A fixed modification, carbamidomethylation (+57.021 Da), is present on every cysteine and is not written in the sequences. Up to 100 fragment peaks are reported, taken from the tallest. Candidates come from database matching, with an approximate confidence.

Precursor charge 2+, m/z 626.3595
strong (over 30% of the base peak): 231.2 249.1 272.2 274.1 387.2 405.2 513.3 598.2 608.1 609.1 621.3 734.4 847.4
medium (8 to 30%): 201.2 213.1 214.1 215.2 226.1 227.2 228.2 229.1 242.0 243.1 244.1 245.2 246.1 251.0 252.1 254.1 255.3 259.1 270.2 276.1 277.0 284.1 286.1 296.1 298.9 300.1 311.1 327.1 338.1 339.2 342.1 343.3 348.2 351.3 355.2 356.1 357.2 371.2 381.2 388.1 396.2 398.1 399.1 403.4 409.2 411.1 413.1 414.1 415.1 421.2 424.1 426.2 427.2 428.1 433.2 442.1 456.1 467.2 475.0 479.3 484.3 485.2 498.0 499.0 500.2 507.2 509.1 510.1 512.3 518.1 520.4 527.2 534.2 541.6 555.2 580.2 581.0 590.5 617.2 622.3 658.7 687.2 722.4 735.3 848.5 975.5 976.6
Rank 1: EFQLLSIFVR [high]
Molecular formula: C60H94N14O15
Calculated mass: 1250.7023 Da
Precursor mass error: +1.7 ppm
Explained intensity: 29%
Backbone bonds with an ion: 7 of 9
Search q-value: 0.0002
From protein: Uncharacterized transcriptional regulatory protein YvcP (yvcP, O06978)
Protein positions: 161-170
Neutral mass: 1250.704 Da
Fragment ions: 249.1 is a2+, 259.1 is b2-H2O+, 274.1 is y2+, 277.0 is b2+, 387.2 is b3-H2O+, 405.2 is b3+, 421.2 is y3+, 500.2 is b4-H2O+, 518.1 is b4+, 534.2 is y4+, 621.3 is y5+, 622.3 is y5+ isotope, 734.4 is y6+, 735.3 is y6+ isotope, 847.4 is y7+, 848.5 is y7+ isotope, 975.5 is y8+, 976.6 is y8+ isotope

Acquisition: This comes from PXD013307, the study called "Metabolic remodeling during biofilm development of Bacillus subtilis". The biological source of the sample is Bacillus subtilis subsp. subtilis NCIB 3610 = ATCC 6051 = DSM 10. Sample details: strain: NCIB 3610; material: pellicle biofilm cells; time: 28 h. The sample was digested using trypsin. Note that fragmentation was by HCD. Fragment masses are of low resolution, good to about 0.5 m/z.